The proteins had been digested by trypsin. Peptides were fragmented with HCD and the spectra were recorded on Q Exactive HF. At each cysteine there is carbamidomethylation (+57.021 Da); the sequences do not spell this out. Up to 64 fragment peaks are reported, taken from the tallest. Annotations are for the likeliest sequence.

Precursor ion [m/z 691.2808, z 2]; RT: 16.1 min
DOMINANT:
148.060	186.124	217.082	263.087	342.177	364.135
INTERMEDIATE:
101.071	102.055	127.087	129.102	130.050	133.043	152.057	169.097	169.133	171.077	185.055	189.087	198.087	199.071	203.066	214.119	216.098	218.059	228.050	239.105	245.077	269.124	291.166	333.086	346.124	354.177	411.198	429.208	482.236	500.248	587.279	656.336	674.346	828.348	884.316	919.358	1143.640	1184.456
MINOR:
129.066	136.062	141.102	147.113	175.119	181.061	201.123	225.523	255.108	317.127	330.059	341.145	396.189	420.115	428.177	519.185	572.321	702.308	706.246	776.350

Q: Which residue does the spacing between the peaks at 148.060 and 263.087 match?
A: The two peaks differ by 115.027; this matches aspartate (D), residue mass 115.027.

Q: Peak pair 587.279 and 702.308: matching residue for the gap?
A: gap=115.029; residue=aspartate (D); residue mass=115.027

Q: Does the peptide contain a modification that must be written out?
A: No modification to report.

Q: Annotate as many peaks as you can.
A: y1 (148.060) | y2 (263.087) | y3 (364.135) | b2 (214.119) | b3 (342.177) | b4 (429.208) | b5 (500.248) | b6 (587.279) | b7 (702.308) | b9 (919.358) | y1-H2O (130.050) | y2-H2O (245.077) | y3-H2O (346.124) | b4-H2O (411.198) | b5-H2O (482.236) | a2 (186.124) | internal SD-H2O (185.055) | internal TD-CO (189.087) | internal QS-H2O (198.087) | internal TD-H2O (199.071) | internal VT (201.123) | internal SD (203.066) | internal QS (216.098) | internal TD (217.082) | internal GC (218.059) | internal GCV (317.127) | internal DGC (333.086) | internal SDGC (420.115) | imm. Q (101.071) | imm. E (102.055) | imm. C(cam) (133.043)

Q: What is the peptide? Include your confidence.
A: NVQSASDGCVTDE (0.99)